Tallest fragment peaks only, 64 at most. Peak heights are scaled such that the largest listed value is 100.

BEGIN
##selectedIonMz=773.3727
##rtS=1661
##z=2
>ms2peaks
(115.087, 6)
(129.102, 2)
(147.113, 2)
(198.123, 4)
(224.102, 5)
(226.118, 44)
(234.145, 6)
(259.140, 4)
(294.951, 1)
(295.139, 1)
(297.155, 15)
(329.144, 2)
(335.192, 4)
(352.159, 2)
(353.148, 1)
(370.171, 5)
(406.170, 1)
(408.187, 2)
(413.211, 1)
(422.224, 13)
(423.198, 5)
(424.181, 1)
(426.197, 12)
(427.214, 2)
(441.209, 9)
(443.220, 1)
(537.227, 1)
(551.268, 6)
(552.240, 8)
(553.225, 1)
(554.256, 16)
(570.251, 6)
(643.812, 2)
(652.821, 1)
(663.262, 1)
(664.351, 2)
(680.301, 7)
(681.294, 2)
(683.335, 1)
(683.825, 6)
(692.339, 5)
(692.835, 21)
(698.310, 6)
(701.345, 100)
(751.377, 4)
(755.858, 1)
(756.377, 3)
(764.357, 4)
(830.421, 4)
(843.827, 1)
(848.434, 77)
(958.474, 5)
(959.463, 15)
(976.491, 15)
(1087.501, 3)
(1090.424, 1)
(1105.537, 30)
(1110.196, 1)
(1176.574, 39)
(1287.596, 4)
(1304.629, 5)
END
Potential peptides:
1. GSPQAEQPSLESTSK: 99%
PTMs: none | Theoretical neutral mass: 1544.7318 Da | Protein: Zinc finger C3HC-type protein 1 (ZC3HC1, Q86WB0) | Position in protein: 61-75 | Protein's organism: Homo sapiens | Precursor neutral mass: 1544.731 Da | Order taken from the database: G1-S2
Peaks accounted for: 701.35 y13²⁺, 848.43 y8, 226.12 int. PQ, 1176.57 y11, 1105.54 y10, 692.84 y13-NH3²⁺, 554.26 int. PQAEQ, 976.49 y9, 297.16 int. PQA, 959.46 y9-NH3, 422.22 y4, 426.20 int. PQAE, 441.21 b5, 552.24 b6-H2O, 680.30 b7-H2O, 570.25 b6, 551.27 y5, 234.15 y2, 698.31 b7, 370.17 b4, 224.10 b3-H2O, 423.20 b5-H2O, 692.34 y13-H2O²⁺, 958.47 y9-H2O, 1304.63 y12, 830.42 y8-H2O, 198.12 int. PQ-CO, 1287.60 y12-NH3, 335.19 y3, 751.38 y7, 643.81 y12-H2O²⁺, 664.35 y6, 352.16 b4-H2O, 147.11 y1, 129.10 y1-H2O, 329.14 int. QAE, 424.18 b5-NH3, 413.21 a5, 652.82 y12²⁺, 553.23 b6-NH3, 353.15 b4-NH3

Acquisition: The sample is from Homo sapiens. Fragmented using HCD.